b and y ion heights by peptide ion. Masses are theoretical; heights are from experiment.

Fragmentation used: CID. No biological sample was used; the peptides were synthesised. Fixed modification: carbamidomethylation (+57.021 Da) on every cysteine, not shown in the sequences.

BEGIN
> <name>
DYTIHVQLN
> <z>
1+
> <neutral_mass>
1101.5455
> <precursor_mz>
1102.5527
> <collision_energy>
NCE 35
peak 970.499 I=1000 "b8"
peak 729.357 I=730 "b6"
peak 857.415 I=540 "b7"
peak 630.288 I=310 "b5"
peak 610.331 I=200 "y5"
peak 987.526 I=110 "y8"
peak 723.415 I=40 "y6"
peak 824.462 I=40 "y7"
peak 493.229 I=10 "b4"
END

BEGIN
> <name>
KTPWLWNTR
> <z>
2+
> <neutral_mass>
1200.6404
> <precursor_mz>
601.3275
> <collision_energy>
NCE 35
peak 972.505 I=1000 "y7"
peak 486.756 I=800 "y7^2"
peak 537.280 I=480 "y8^2"
peak 1073.553 I=170 "y8"
peak 576.289 I=150 "y4"
peak 689.373 I=130 "y5"
peak 230.150 I=80 "b2"
peak 875.452 I=70 "y6"
peak 390.210 I=40 "y3"
peak 438.230 I=30 "y6^2"
peak 276.167 I=20 "y2"
peak 313.687 I=20 "b5^2"
peak 514.272 I=20 "b8^2"
peak 626.366 I=20 "b5"
peak 812.445 I=20 "b6"
peak 175.119 I=10 "y1"
peak 513.282 I=10 "b4"
peak 926.488 I=10 "b7"
peak 1027.536 I=10 "b8"
END

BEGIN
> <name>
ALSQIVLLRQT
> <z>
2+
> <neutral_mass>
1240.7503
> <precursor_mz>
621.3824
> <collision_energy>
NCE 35
peak 561.853 I=1000 "b10^2"
peak 994.641 I=1000 "b9"
peak 404.225 I=850 "y3"
peak 838.540 I=720 "b8"
peak 729.462 I=470 "y6"
peak 517.309 I=430 "y4"
peak 612.372 I=400 "b6"
peak 725.456 I=370 "b7"
peak 630.393 I=340 "y5"
peak 497.824 I=260 "b9^2"
peak 513.303 I=230 "b5"
peak 248.124 I=190 "y2"
peak 842.546 I=120 "y7"
peak 529.322 I=90 "y9^2"
peak 485.806 I=60 "y8^2"
peak 1057.636 I=60 "y9"
peak 400.219 I=50 "b4"
peak 185.128 I=20 "b2"
peak 970.604 I=20 "y8"
peak 1122.699 I=20 "b10"
peak 272.160 I=10 "b3"
peak 585.864 I=10 "y10^2"
END